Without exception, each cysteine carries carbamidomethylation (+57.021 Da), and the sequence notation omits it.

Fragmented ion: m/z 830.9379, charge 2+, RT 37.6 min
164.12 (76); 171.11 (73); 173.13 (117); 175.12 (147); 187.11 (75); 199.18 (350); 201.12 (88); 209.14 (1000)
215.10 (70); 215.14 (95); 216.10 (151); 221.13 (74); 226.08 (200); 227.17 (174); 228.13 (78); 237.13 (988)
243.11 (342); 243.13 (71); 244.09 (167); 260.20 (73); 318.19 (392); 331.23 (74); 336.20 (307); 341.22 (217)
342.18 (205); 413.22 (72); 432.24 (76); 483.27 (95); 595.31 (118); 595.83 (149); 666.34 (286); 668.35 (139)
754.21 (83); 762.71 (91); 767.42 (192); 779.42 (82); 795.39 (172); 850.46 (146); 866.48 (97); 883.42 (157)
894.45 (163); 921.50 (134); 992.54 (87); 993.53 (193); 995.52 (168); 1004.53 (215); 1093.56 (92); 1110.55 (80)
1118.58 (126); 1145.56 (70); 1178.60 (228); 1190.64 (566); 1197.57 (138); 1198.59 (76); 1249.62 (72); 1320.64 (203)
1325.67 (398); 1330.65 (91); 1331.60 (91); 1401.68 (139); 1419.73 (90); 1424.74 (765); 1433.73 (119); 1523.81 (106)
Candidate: HVVFGQVVEGYDAIK
Probability correct: 75%
Neutral mass: 1659.861 Da
Assignments: 209.14 is a2 | 228.13 is int(QV) | 237.13 is b2 | 260.20 is y2 | 318.19 is b3-18 | 331.23 is y3 | 336.20 is b3 | 483.27 is b4 | 666.34 is y6 | 668.35 is b6 | 767.42 is b7 | 795.39 is y7 | 866.48 is b8 | 894.45 is y8 | 1178.60 is y11 | 1198.59 is b11-17 | 1325.67 is y12 | 1330.65 is b12 | 1401.68 is b13 | 1424.74 is y13 | 1523.81 is y14

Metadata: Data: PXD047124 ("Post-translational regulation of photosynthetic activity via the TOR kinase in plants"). Sample species: Nicotiana benthamiana. Sample details: material: leaf; treatment: AZD-8055 (TOR inhibitor); dose: 10 µM. The protein sample was treated with trypsin for digestion. Acquisition details: instrument Q Exactive, fragmentation HCD.